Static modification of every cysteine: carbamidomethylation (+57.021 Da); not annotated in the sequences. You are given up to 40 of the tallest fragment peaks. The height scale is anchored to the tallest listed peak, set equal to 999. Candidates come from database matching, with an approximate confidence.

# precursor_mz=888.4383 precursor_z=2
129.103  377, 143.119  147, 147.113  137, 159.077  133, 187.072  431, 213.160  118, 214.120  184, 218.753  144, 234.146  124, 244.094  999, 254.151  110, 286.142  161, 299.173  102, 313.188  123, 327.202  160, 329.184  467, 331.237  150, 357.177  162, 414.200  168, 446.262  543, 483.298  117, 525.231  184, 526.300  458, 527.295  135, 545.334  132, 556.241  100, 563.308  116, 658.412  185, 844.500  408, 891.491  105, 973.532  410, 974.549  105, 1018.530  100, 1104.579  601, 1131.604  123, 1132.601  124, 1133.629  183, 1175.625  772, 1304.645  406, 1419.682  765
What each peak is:
147.113 y1+
331.237 y3+
446.262 y4+
545.334 y5+
658.412 y6+
844.500 y7+
973.532 y8+
1104.579 y9+
1175.625 y10+
1304.645 y11+
1419.682 y12+
187.072 b2+
244.094 b3+
357.177 b4+
129.103 y1-H2O+
159.077 a2+
329.184 a4+
213.160 internal LV
286.142 internal GLD
Peptide candidates:
* GEGLDEAMEWLVDALK | firm
PTMs: none; Molecular formula: C78H122N18O27S; Intensity explained: 70%; Bonds covered: 13 of 15; From protein: ADP-ribosylation factor-like protein 1 (NEMVEDRAFT_v1g236810, A7S0H8); Position in protein: 163-178; Taxon: Nematostella vectensis; Observed mass: 1774.862 Da

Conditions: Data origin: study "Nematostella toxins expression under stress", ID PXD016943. Material from Nematostella vectensis was analysed. Sample details: material: whole polyps (3 females pooled); strain: North Carolina population; treatment: control (20 °C, normal conditions). Proteins were subjected to digestion with trypsin. Precursors were fragmented using HCD; instrument: Q Exactive.